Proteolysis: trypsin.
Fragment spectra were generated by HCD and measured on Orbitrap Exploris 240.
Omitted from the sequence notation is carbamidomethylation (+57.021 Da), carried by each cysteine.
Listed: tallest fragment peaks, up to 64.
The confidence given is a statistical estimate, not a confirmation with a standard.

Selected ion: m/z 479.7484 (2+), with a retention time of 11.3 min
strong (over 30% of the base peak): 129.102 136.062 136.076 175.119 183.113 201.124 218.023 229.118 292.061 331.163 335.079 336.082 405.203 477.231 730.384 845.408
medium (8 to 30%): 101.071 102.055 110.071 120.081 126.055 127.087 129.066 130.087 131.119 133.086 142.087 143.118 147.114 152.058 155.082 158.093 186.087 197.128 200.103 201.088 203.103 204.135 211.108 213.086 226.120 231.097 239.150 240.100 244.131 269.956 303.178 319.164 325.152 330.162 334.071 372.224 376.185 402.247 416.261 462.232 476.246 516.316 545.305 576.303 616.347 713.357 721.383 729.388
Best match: EVNAEIQR
ID confidence: high
Modifications: none
Elemental formula: C39H67N13O15
Calculated monoisotopic mass: 957.4880 Da
Precursor mass error: -6.0 ppm
Share of listed intensity explained: 28%
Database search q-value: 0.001
Protein: Peptide deformylase (def, P0A6K5)
Precursor neutral mass: 957.482 Da
Labelled peaks: imm. Q at 101.071 | a1 at 102.055 | y1-NH3 at 158.093 | y1 at 175.119 | a2 at 201.124 | b2-H2O at 211.108 | b2 at 229.118 | y2 at 303.178 | b3-H2O at 325.152 | y3 at 416.261 | y4 at 545.305 | y5 at 616.347 | y6-NH3 at 713.357 | y6 at 730.384